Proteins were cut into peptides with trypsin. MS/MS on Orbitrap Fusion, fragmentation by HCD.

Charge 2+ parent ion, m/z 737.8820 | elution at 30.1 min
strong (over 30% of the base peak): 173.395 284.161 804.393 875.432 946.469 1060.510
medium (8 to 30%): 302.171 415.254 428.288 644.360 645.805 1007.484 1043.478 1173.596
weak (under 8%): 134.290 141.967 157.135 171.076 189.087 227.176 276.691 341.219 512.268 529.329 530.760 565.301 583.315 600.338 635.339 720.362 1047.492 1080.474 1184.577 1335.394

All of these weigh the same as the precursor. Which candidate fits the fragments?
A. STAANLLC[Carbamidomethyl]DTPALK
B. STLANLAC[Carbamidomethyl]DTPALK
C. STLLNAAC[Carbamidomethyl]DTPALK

C, namely STLLNAAC[Carbamidomethyl]DTPALK. Matches (b and y ions) = 6 for A, 10 for B and 12 for C.

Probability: 99%
Ion assignments:
m/z 171.076: b2-H2O
m/z 189.087: b2
m/z 227.176: int LL
m/z 284.161: b3-H2O
m/z 302.171: b3
m/z 341.219: int LLN
m/z 415.254: b4
m/z 428.288: y4
m/z 512.268: b5-NH3
m/z 530.760: y10++
m/z 583.315: b6-NH3
m/z 600.338: b6
m/z 644.360: y6
m/z 804.393: y7
m/z 875.432: y8
m/z 946.469: y9
m/z 1043.478: y10-NH3
m/z 1060.510: y10
m/z 1173.596: y11